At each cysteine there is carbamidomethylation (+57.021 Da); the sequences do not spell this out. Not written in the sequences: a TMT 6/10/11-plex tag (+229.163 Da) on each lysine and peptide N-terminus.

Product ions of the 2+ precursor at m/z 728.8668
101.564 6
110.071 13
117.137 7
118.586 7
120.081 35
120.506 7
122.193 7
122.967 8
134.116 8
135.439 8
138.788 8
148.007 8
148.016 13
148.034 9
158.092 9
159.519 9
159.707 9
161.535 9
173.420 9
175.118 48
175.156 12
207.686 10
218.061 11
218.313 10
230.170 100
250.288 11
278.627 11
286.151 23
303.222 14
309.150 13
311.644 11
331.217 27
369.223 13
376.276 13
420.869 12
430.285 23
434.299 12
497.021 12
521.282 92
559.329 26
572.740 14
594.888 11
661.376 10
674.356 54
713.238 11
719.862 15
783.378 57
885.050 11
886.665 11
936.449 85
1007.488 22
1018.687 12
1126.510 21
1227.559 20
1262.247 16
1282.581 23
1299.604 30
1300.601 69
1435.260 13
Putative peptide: TVEDFDAFQR (99%)
PTMs: only the fixed ones
Elemental formula: C62[13C]4H98N15[15N]O21
Theoretical neutral mass: 1455.7197 Da
Source protein: Collagen alpha-1(XII) chain (Col12a1, Q60847)
Protein positions: 598-607
Protein's organism: Mus musculus
Peptide ends: one end was not made by the enzyme
Residues whose order the peaks leave open: F5-D6, F8-Q9
Peak assignments:
101.564 6 ?
110.071 13 ?
117.137 7 ?
118.586 7 ?
120.081 35 Imm-F
120.506 7 ?
122.193 7 ?
122.967 8 ?
134.116 8 ?
135.439 8 ?
138.788 8 ?
148.007 8 ?
148.016 13 ?
148.034 9 ?
158.092 9 y1-NH3
159.519 9 ?
159.707 9 ?
161.535 9 ?
173.420 9 ?
175.118 48 y1
175.156 12 ?
207.686 10 ?
218.061 11 ?
218.313 10 ?
230.170 100 cleaved tag
250.288 11 ?
278.627 11 ?
286.151 23 y2-NH3
303.222 14 a1
309.150 13 ?
311.644 11 ?
331.217 27 b1
369.223 13 ?
376.276 13 ?
420.869 12 ?
430.285 23 b2
434.299 12 ?
497.021 12 ?
521.282 92 y4
559.329 26 b3
572.740 14 ?
594.888 11 ?
661.376 10 ?
674.356 54 b4
713.238 11 ?
719.862 15 precursor-H2O 2+
783.378 57 y6
885.050 11 ?
886.665 11 ?
936.449 85 b6
1007.488 22 b7
1018.687 12 ?
1126.510 21 y9
1227.559 20 ?
1262.247 16 ?
1282.581 23 ?
1299.604 30 ?
1300.601 69 ?
1435.260 13 ?

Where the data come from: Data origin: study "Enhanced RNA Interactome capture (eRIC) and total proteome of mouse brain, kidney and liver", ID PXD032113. Sample: Mus musculus. The digesting enzyme was trypsin. The experiment used Orbitrap Fusion Lumos as its mass spectrometer.